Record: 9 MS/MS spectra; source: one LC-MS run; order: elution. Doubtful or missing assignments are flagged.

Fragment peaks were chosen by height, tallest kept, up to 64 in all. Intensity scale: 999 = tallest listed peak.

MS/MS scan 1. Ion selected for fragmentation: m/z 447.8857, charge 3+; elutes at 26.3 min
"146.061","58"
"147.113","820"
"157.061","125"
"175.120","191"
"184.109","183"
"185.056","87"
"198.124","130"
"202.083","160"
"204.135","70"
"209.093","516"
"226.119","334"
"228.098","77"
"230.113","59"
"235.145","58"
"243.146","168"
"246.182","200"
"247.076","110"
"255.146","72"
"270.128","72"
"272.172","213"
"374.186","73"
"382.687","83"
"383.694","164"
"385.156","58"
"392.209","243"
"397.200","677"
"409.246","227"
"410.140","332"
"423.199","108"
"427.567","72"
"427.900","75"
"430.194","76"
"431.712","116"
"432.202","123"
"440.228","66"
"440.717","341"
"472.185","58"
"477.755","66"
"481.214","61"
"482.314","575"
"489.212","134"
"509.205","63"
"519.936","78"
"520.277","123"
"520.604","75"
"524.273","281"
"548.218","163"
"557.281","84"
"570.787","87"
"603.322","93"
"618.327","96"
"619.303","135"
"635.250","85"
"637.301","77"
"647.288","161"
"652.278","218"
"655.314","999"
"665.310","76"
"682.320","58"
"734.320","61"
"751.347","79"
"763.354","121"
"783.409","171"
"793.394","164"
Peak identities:
175.120: y1 +R
272.172: y2 +P
482.314: y4 +PI
477.755: y8^2+
570.787: y10^2+ +AD
202.083: b2 +SN
255.146: y2-17
185.056: b2-17
Match: SNADDDNKPIPR
Confidence: 85%
Mods: none | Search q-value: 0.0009 | Source protein: Staphylococcal nuclease domain-containing protein 1 (Tudor-SN, D9N4J4)

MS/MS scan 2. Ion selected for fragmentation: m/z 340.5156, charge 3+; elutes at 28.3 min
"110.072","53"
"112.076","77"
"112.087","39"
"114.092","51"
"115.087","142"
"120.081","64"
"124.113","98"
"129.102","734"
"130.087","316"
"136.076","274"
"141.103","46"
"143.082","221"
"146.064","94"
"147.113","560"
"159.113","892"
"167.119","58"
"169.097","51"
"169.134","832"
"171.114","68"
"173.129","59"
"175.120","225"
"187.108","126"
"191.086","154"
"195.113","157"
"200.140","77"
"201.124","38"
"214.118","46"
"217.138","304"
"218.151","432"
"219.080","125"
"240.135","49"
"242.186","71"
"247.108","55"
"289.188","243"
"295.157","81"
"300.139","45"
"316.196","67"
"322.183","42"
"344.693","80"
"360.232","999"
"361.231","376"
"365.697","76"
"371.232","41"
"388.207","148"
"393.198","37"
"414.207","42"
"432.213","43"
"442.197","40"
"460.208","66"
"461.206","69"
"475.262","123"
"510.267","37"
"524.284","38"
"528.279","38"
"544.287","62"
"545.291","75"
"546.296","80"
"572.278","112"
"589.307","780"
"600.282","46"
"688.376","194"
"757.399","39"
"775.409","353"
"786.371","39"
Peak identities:
175.120: y1 +R
360.232: y2 +K(+57.02)
475.262: y3 +D
589.307: y4 +N
295.157: y4^2+
688.376: y5 +V
344.693: y5^2+
775.409: y6 +S
388.207: y6^2+
572.278: y4-17
757.399: y6-18
414.207: b7-18^2+
217.138: a2
510.267: precursor^2+
112.087: immonium R-17
Match: LMSVNDK(+57.02)R
Confidence: 75%

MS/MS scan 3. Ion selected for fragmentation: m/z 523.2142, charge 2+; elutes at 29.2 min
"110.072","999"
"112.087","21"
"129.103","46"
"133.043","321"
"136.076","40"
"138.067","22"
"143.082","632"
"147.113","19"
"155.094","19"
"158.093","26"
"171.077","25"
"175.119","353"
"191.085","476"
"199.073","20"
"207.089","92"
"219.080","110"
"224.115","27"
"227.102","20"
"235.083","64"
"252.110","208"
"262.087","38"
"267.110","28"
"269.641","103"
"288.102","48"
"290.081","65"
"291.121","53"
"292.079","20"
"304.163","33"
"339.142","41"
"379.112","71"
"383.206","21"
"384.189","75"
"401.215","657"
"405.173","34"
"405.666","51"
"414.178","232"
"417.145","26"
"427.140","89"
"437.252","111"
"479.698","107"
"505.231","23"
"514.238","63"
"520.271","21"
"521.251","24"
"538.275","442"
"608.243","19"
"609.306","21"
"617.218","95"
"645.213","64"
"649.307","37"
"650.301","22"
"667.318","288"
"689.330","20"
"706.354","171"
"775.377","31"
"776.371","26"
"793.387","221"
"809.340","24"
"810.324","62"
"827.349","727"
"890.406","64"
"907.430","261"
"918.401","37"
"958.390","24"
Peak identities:
175.119: y1 +R
304.163: y2 +E
401.215: y3 +P
538.275: y4 +H
269.641: y4^2+
667.318: y5 +E
827.349: y6 +C(+57.02)
414.178: y6^2+
958.390: y7 +M
479.698: y7^2+
219.080: b2 +SM
379.112: b3 +C(+57.02)
645.213: b5 +EH
158.093: y1-17
383.206: y3-18
384.189: y3-17
521.251: y4-17
649.307: y5-18
809.340: y6-18
810.324: y6-17
405.173: y6-18^2+
405.666: y6-17^2+
191.085: a2
617.218: a5
227.102: internal PE
262.087: internal C(+57.02)E-28
267.110: internal EH
290.081: internal C(+57.02)E
292.079: internal MC(+57.02)
427.140: internal C(+57.02)EH
110.072: immonium H
112.087: immonium R-17
133.043: immonium C(cam)
Match: SMC(+57.02)EHPER
Confidence: 99%
Mods: carbamidomethylation on C3 | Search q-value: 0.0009 | Source protein: Transferrin (692564, O97158)

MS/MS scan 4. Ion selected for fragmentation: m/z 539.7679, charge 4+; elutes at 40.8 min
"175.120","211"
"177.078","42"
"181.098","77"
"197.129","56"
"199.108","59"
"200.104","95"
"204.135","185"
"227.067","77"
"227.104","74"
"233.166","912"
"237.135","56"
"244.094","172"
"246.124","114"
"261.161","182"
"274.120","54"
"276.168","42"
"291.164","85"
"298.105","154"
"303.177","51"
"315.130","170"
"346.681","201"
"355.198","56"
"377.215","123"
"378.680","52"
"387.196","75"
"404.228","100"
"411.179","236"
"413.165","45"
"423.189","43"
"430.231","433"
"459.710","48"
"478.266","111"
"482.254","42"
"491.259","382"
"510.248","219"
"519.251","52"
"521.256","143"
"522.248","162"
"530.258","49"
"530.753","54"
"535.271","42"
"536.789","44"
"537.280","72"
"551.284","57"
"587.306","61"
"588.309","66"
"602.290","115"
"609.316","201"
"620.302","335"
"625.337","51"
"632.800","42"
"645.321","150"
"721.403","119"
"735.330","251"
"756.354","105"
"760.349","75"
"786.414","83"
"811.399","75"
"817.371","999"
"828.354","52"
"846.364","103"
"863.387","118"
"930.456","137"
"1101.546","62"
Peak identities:
175.120: y1 +R
276.168: y2 +T
377.215: y3 +T
478.266: y4 +T
625.337: y5 +F
811.399: y7 +GE
519.251: y9^2+ +PE
491.259: b8^2+
510.248: y9-18^2+
863.387: y15-17^2+
482.254: b8-18^2+
1101.546: b9-17
551.284: b9-17^2+
535.271: precursor-17^4+
Match: QKRPEDNLHPEGEFTTTR with an M+1 precursor
Confidence: 85%
Mods: none | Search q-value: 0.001

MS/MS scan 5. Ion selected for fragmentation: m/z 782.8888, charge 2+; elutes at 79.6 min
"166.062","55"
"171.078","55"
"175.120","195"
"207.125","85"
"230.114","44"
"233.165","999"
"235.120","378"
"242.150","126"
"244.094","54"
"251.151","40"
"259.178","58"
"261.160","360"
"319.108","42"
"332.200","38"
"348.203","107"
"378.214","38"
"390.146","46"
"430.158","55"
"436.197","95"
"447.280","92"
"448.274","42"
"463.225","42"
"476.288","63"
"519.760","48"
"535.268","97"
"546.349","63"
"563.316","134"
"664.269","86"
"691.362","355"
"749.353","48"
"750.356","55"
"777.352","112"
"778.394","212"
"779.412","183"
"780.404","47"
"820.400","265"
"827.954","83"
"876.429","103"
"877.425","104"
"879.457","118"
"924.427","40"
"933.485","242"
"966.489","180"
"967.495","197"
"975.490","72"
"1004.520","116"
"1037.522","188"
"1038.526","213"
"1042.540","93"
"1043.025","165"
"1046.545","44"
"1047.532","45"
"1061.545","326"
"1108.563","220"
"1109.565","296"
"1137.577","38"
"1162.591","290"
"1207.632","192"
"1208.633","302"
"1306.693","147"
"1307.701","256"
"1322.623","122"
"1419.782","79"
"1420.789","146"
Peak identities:
175.120: y1 +R
436.197: y3 +C(+57.02)T
535.268: y4 +V
691.362: y6 +GV
820.400: y7 +E
933.485: y8 +L
1004.520: y9 +A
1061.545: y10 +G
1162.591: y11 +T
1322.623: y12 +C(+57.02)
242.150: b3 +GAL
230.114: internal TGA
319.108: internal C(+57.02)TG
390.146: internal C(+57.02)TGA
Match: GALC(+57.02)TGALEGVVC(+57.02)TR with an M+1 precursor
Confidence: 99%
Mods: carbamidomethylation on C4 and carbamidomethylation on C13 | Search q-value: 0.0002

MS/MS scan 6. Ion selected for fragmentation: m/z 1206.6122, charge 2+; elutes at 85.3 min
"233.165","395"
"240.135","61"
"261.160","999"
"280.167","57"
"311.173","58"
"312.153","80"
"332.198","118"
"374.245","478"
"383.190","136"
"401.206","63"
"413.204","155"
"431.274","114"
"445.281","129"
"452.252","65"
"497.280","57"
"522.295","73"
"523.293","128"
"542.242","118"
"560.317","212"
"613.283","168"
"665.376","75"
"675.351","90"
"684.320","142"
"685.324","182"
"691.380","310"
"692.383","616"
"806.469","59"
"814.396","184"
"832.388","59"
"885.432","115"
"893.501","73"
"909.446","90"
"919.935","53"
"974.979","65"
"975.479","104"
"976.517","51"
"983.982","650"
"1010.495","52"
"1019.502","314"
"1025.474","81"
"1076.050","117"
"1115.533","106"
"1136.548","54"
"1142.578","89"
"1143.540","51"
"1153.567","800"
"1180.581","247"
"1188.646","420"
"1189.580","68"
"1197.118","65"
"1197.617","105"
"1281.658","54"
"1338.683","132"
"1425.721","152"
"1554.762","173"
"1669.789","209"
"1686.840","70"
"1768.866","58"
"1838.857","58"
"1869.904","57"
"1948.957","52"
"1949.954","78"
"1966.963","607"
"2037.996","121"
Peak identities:
431.274: y3 +QRK
560.317: y4 +E
675.351: y5 +D
909.446: y7 +SF
1153.567: y9 +PF
1281.658: y10 +K
1338.683: y11 +G
1425.721: y12 +S
1554.762: y13 +E
1669.789: y14 +D
1768.866: y15 +V
1869.904: y16 +T
1966.963: y17 +P
983.982: y17^2+
2037.996: y18 +A
1019.502: y18^2+
1076.050: y19^2+ +I
261.160: b2 +IF
374.245: b3 +I
445.281: b4 +A
1136.548: y9-17
1948.957: y17-18
974.979: y17-18^2+
1010.495: y18-18^2+
233.165: a2
1197.118: precursor-18^2+
1197.617: precursor-17^2+
332.198: internal FIA
413.204: internal PTVD
975.479: y17-18^2+ isotope
1949.954: y17-18 isotope
Match: IFIAPTVDESGKPFSFDEQRK with an M+1 precursor
Confidence: 90%
Mods: none | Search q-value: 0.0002

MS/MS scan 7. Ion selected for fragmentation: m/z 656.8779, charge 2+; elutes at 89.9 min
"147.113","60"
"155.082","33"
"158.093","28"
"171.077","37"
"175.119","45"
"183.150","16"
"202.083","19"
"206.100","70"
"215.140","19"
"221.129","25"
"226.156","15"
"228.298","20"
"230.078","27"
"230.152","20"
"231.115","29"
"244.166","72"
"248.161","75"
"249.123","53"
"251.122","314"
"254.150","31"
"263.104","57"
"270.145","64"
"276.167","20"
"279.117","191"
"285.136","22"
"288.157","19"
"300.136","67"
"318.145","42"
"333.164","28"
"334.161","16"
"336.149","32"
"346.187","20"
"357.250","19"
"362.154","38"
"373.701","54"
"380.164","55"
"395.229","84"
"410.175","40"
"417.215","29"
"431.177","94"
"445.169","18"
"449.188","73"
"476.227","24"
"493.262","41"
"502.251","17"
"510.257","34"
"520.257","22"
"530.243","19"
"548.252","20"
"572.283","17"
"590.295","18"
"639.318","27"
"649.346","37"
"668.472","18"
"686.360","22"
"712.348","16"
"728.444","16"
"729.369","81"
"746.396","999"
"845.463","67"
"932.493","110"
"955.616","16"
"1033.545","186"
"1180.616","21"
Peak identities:
147.113: y1 +K
244.166: y2 +P
357.250: y3 +L
668.472: y6 +IVV
955.616: y9 +SSL
230.078: b2 +(+57.02)-GD
445.169: b4 +QS
226.156: y2-18
202.083: a2
Match: (+57.02)-GDQSSLIVVLPK
Confidence: 35%

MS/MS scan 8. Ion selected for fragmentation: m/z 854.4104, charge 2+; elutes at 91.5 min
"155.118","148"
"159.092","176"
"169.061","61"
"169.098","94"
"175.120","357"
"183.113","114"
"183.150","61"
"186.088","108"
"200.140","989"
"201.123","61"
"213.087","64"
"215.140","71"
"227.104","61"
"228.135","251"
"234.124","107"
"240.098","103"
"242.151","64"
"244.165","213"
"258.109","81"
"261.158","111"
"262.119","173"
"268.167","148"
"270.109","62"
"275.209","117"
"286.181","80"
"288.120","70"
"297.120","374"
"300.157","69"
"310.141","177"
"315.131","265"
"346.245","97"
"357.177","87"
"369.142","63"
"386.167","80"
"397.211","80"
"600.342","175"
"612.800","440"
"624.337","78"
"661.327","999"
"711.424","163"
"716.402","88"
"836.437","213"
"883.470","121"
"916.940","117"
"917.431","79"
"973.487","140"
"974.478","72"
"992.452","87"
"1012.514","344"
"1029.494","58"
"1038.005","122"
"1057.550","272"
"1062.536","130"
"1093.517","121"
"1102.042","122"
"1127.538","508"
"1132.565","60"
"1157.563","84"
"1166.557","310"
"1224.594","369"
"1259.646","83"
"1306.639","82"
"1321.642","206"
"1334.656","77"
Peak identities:
261.158: y2 +NK
716.402: y6
288.120: b3 +EGT
169.061: b2-18
270.109: b3-18
Match: EGTLN(+0.98)DDFVLDNINK
Confidence: 15%
Next best: GQTTRATEAVSAAEC(+57.02)R, 10%; EGTLNDDFVLDNINK with an M+1 precursor, 10%

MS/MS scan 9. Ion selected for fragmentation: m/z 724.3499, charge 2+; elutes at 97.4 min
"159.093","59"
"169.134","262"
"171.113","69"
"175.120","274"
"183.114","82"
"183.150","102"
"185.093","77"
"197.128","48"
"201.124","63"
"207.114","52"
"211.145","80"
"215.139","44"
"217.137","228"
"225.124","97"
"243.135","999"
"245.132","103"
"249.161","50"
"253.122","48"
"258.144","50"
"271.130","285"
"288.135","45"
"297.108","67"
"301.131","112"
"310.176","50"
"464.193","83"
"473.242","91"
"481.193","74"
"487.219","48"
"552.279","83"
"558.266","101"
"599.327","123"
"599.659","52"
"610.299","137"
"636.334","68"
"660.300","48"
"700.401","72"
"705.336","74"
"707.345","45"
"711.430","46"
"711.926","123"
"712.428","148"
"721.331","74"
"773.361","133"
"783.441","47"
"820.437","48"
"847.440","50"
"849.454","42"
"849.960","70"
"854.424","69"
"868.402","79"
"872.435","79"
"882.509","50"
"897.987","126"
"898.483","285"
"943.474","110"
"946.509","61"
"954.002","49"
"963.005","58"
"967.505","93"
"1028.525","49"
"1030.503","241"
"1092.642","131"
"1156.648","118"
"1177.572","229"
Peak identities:
310.176: y2 +YK
473.242: y3 +Y
610.299: y4 +H
773.361: y5 +Y
872.435: y6 +V
943.474: y7 +A
1030.503: y8 +S
1177.572: y9 +F
271.130: b2 +(+42.01)-DI
253.122: b2-18
487.219: b4-18
243.135: a2
258.144: internal SAV
464.193: internal YHY
Match: (+42.01)-DIFSAVYHYYK
Confidence: 85%
Mods: acetylation on the N-terminus | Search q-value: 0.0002

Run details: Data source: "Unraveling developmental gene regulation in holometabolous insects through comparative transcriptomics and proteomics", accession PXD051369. The sample analysed here came from Bombyx mori. The sample: material: whole animal; time: pupa, day 3 post-pupation; stage: pupa. The protease used was trypsin. Tandem mass spectra were obtained on Orbitrap Exploris 480 by means of HCD fragmentation.